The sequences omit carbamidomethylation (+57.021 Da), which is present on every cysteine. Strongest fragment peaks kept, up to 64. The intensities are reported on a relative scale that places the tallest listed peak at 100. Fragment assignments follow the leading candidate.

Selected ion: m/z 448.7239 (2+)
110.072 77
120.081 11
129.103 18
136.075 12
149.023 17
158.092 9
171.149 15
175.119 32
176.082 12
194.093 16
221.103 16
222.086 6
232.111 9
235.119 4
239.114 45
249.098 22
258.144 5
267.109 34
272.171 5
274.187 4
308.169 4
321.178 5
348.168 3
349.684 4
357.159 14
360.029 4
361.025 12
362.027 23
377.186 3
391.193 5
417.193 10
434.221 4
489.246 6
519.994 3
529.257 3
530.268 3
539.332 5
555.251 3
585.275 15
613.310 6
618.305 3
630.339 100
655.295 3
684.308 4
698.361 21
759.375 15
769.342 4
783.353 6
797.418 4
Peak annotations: {"175.119": "y1", "274.187": "y2", "434.221": "y3", "630.339": "y5", "759.375": "y6", "267.109": "b2", "158.092": "y1-NH3", "417.193": "y3-NH3", "613.310": "y5-NH3", "249.098": "b2-H2O", "239.114": "a2", "357.159": "internal PVC", "110.072": "H immonium"}
Possible identities:
1) HEPVCVR (secure, 98%)
Modified residues: only the fixed ones | Molecular formula: C37H61N13O11S | Error: -0.2 ppm | Matched intensity: 56% | From protein: UPF0462 protein C4orf33 homolog (D3Ertd751e, Q8BGN2) | Residues: 16-22 | Protein's organism: Mus musculus | Residues the ladder does not order: P3-V4

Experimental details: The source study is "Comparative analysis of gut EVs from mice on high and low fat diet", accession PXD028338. Derived from Mus musculus. The study asks whether the gut senses metabolic changes and passes them to other tissues through extracellular vesicles. Small intestine-derived extracellular vesicles from mice fed a low-fat diet (healthy) or a high-fat diet (diet-induced prediabetes) were compared by label-free proteomics, with three mice per diet. Sample details: material: small intestine-derived extracellular vesicles; treatment: high-fat diet; extract: ultracentrifugation and sucrose cushion EV pellet. Protease for the digest: trypsin. The spectra were recorded on Q Exactive HF.